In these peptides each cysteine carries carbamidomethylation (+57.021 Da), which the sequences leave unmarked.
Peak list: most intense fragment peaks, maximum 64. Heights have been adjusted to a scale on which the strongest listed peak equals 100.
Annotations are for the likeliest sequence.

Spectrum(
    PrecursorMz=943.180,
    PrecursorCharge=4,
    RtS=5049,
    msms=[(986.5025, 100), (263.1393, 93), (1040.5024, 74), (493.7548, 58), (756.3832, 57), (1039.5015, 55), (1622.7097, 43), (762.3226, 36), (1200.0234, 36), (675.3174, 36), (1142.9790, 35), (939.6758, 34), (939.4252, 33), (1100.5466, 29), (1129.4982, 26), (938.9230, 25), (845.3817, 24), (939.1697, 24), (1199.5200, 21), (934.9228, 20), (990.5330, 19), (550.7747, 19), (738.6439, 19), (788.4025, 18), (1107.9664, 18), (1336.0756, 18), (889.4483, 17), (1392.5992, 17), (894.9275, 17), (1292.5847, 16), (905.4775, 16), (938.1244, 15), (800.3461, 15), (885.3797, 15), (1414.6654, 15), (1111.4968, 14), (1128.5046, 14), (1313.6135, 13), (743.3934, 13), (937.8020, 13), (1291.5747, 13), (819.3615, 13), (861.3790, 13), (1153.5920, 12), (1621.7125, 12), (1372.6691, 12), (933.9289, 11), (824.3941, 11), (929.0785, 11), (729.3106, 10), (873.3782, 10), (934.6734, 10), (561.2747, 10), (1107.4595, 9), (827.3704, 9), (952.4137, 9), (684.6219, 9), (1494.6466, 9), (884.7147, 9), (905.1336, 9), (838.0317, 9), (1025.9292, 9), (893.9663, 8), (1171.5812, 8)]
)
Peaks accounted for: 986.5025: y9 | 493.7548: y9++ | 762.3226: b18+++ | 1200.0234: b19++ M+1 | 675.3174: y6 | 1142.9790: b18++ | 939.4252: y25+++ | 1100.5466: y10 | 938.9230: precursor-NH3++++ | 939.1697: precursor-NH3++++ M+1 | 1199.5200: b19++ | 550.7747: y10++ | 738.6439: b17+++ | 788.4025: y7 | 1107.9664: b17++ M+1 | 889.4483: y8 | 1392.5992: b24++ | 1372.6691: y14 | 561.2747: y5 | 1107.4595: b17++ | 952.4137: b15++ | 838.0317: b21+++ | 1025.9292: b16++ | 1171.5812: y11
Likeliest peptide: HGYFHVVNNDYTHW[+3.9949]EM[+15.9949]YAIGGSANPTINSQGNR
Estimated confidence: 0.30
Other candidates: none

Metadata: Organism(s): Arabidopsis thaliana. Experimental condition: strain: Col-0; genotype: wild type; material: shoot; treatment: abscisic acid (ABA); dose: 50 µM; time: 90 min; extract: phosphopeptide enrichment (HAMMOC). Digestion enzyme: trypsin. Spectra were acquired by HCD fragmentation; the instrument was Q Exactive.